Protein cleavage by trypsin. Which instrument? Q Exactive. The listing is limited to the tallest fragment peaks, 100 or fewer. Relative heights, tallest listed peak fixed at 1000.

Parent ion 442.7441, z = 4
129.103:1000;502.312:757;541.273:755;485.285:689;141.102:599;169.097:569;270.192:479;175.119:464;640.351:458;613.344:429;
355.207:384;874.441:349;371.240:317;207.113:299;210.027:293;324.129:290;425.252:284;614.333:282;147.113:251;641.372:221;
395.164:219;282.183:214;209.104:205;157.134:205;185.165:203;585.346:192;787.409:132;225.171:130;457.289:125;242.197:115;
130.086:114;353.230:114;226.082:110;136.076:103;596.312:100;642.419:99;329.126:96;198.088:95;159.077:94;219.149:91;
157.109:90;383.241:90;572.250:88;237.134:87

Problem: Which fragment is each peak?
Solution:
147.11,y1 +K
355.21,y3 +HA
541.27,y5 +GE
787.41,y7 +FV
874.44,y8 +S
270.19,b2 +RL
371.24,b3 +T
485.29,b4 +N
613.34,b5 +Q
129.10,y1-H2O
130.09,y1-NH3
353.23,b3-H2O
596.31,b5-NH3
242.20,a2
457.29,a4
585.35,a5
282.18,PAL internal
324.13,GEH internal
395.16,GEHA internal

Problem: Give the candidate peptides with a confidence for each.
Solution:
1. RLTNQPALSFVGEHAK	99%

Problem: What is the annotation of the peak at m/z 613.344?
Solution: It is b5 at m/z 613.344: the first 5 residues (RLTNQ), charge 1+.

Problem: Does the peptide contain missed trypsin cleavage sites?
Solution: 1 (after R1).

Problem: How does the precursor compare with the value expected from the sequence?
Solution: From the calculated m/z, 442.7430, an error of +2.6 ppm follows.